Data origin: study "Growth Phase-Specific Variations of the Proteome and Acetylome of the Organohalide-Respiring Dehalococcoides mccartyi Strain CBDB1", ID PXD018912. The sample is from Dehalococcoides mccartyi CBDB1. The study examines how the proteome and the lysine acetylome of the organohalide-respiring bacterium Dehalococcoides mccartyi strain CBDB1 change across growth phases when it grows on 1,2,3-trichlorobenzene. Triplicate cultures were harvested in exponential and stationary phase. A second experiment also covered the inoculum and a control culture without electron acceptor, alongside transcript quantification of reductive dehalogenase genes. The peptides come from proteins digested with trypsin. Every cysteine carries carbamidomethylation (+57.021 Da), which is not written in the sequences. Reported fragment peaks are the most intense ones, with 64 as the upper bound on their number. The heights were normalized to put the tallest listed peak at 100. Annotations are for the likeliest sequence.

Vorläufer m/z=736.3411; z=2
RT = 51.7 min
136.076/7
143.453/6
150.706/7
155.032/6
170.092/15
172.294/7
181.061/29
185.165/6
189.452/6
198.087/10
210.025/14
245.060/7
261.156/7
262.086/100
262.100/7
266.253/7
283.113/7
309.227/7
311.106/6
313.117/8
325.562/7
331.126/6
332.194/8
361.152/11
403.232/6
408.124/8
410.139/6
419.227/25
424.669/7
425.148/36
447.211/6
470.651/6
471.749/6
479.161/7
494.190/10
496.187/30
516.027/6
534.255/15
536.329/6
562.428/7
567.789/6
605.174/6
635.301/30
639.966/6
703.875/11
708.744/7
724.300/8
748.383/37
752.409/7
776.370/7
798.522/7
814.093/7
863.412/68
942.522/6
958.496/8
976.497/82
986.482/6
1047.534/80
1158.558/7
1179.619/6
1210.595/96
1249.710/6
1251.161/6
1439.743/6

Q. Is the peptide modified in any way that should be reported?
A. Yep: oxidation on M2.

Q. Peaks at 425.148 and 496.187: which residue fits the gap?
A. A difference of 71.039 is observed; it matches alanine (A), residue mass 71.037.

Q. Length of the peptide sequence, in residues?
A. A total of 13 residues.

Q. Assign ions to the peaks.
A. 136.076 -> imm(Y), 198.087 -> b2-64, 245.060 -> b2-17, 262.086 -> b2, 283.113 -> internal M[Oxidation]Y-28, 311.106 -> internal M[Oxidation]Y, 361.152 -> b3-64, 408.124 -> b3-17, 419.227 -> y4, 425.148 -> b3, 479.161 -> b4-17, 496.187 -> b4, 534.255 -> y5, 635.301 -> y6, 724.300 -> b6, 748.383 -> y7, 863.412 -> y8, 958.496 -> y9-18, 976.497 -> y9, 1047.534 -> y10, 1210.595 -> y11

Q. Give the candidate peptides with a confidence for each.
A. NM[Oxidation]YALDLTDGSQK (0.99)

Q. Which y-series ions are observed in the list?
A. y4, y5, y6, y7, y8, y9, y10 and y11.

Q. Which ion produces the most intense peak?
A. It is b2 at m/z 262.086: the first 2 residues (NM), charge 1+.

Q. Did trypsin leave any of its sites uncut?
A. Zero missed sites.